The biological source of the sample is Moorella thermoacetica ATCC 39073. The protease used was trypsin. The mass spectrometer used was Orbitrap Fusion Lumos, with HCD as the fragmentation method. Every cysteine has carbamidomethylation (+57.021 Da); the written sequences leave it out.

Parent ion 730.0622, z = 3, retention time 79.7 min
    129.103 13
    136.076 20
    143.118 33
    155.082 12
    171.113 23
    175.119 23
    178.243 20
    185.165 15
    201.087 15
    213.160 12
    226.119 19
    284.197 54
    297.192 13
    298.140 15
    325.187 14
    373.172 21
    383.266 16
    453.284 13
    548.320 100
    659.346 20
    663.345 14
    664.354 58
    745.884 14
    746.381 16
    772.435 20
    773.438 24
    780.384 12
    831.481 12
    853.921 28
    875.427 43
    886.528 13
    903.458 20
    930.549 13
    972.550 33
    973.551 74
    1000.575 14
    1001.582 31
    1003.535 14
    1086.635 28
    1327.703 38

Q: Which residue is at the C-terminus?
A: Arginine, written R.

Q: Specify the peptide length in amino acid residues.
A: 20 amino acid residues.

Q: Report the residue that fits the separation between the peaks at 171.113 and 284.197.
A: Measured gap 113.084 versus residue mass 113.084: a match to leucine or isoleucine (L/I).

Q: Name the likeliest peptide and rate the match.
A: GILVVSEYPGGLKPDDPIYR
How sure: 99%

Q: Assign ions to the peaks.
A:
m/z 136.08: Imm-Y
m/z 143.12: a2
m/z 155.08: internal PG
m/z 171.11: b2
m/z 175.12: y1
m/z 185.17: internal LV-CO
m/z 213.16: internal LV
m/z 284.20: b3
m/z 325.19: internal PGGL
m/z 383.27: b4
m/z 453.28: internal PGGLK
m/z 548.32: y4
m/z 663.35: y5
m/z 664.35: y12++
m/z 745.88: y13++
m/z 746.38: y13++ iso1
m/z 853.92: y15++
m/z 875.43: y7
m/z 903.46: y16++
m/z 1327.70: y12
Further peaks fit a co-eluting peptide: ATAEISLIENLQR, 2+, precursor 729.40. Ions: b4 373.17, y5 659.35, y6 772.44, y8 972.55